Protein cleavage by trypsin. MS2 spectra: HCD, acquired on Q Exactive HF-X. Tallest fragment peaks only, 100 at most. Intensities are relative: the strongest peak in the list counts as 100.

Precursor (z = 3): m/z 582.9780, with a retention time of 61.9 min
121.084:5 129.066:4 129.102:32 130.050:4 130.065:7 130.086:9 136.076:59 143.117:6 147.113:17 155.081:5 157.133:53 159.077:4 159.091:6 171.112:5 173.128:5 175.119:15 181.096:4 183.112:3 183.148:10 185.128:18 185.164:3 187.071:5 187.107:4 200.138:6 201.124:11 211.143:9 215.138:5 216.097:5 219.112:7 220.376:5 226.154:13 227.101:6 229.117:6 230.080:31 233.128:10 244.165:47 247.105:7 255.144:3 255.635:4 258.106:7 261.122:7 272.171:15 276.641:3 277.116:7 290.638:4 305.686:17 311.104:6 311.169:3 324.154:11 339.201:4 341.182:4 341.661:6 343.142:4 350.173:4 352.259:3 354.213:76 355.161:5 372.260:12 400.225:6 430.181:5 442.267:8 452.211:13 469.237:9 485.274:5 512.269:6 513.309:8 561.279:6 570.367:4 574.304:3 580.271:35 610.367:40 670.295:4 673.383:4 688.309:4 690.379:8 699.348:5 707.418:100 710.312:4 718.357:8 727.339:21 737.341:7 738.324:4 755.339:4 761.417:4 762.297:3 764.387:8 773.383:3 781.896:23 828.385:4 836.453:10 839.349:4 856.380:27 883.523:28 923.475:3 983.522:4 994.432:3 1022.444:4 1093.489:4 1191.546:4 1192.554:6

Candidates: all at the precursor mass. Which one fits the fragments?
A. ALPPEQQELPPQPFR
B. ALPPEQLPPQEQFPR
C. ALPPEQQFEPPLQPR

Candidate C.

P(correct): 0.99
Matched peaks: 157.133: a2, 175.119: y1, 185.128: b2, 255.144: y2-NH3, 272.171: y2, 305.686: y5^2, 324.154: int. PPE, 339.201: int. PLQ, 354.213: y6^2, 355.161: int. PEQ, 400.225: y3, 452.211: int. PPEQ, 513.309: y4, 580.271: int. PPEQQ, 610.367: y5, 707.418: y6, 727.339: int. PPEQQF, 764.387: b7, 773.383: y13-NH3^2, 781.896: y13^2, 836.453: y7, 983.522: y8